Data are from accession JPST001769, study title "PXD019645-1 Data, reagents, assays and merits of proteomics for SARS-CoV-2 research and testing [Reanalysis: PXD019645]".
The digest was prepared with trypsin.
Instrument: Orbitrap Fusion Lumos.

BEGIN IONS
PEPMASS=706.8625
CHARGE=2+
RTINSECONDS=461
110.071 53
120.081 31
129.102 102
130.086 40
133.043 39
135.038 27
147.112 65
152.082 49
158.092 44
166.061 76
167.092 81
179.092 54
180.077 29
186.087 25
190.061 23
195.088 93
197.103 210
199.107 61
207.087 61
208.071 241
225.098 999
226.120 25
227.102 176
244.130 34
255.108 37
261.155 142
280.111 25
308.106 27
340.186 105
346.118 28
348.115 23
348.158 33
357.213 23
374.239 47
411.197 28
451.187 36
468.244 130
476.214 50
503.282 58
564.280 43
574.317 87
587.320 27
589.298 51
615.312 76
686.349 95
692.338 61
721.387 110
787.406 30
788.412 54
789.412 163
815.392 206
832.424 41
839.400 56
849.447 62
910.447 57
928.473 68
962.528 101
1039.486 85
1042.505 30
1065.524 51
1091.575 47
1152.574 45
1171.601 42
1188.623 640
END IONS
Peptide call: SHPEIQFAEINK - 99%
Modifications: none
Elemental formula: C63H97N17O20
Theoretical neutral mass: 1411.7096 Da
Precursor error: +0.6 ppm
Intensity explained: 72%
Backbone bonds with an ion: 10 of 11
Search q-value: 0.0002
Precursor neutral mass: 1411.710 Da
Order not fixed by the main ion series: S1-H2
What each peak is: 110.071 is H immonium; 120.081 is F immonium; 129.102 is y1-H2O; 130.086 is y1-NH3; 147.112 is y1; 197.103 is a2; 199.107 is internal-PE-CO; 207.087 is b2-H2O; 225.098 is b2; 227.102 is internal-PE; 244.130 is y2-NH3; 261.155 is y2; 340.186 is internal-PEI; 348.158 is internal-FAE; 357.213 is y3-NH3; 374.239 is y3; 411.197 is b7-H2O²⁺; 451.187 is b4; 468.244 is internal-PEIQ; 476.214 is internal-QFAE; 503.282 is y4; 564.280 is b5; 574.317 is y5; 615.312 is internal-PEIQF; 686.349 is internal-PEIQFA; 692.338 is b6; 721.387 is y6; 832.424 is y7-NH3; 839.400 is b7; 849.447 is y7; 910.447 is b8; 962.528 is y8; 1039.486 is b9; 1091.575 is y9; 1152.574 is b10; 1171.601 is y10-NH3; 1188.623 is y10